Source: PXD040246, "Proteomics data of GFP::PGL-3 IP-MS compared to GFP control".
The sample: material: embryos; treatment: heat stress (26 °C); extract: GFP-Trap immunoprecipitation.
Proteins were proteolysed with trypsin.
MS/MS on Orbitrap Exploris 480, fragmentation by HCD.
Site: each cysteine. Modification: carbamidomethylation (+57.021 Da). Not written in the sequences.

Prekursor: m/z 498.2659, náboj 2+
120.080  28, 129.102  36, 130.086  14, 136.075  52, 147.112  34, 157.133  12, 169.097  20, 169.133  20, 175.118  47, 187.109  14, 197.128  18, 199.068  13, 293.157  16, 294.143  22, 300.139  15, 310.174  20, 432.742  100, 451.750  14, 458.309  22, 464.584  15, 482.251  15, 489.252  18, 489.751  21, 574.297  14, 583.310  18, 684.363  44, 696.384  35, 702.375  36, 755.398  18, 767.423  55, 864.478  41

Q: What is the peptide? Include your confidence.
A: MPALTATYK
Est. probability: 99%

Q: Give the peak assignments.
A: y(8)++ 432.742 | y(7) 767.423 | Imm-Y 136.075 | y(8) 864.478 | y(1)-H2O 129.102 | y(6) 696.384 | y(1) 147.112 | precursor-NH3++ 489.751 | int. PA 169.097 | y(2) 310.174 | precursor-H2O++ 489.252 | y(5) 583.310 | b(3) 300.139 | y(4) 482.251 | y(1)-NH3 130.086

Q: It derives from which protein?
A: Aminopeptidase ltah-1.1 (ltah-1.1, G5EFT4), residues 518 to 526.

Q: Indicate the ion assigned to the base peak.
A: Ion y(8)++ is the peak at m/z 432.742: the last 8 residues (PALTATYK), charge 2+.

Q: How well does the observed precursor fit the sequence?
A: Compared with the calculated m/z (498.2652), the error amounts to +1.5 ppm.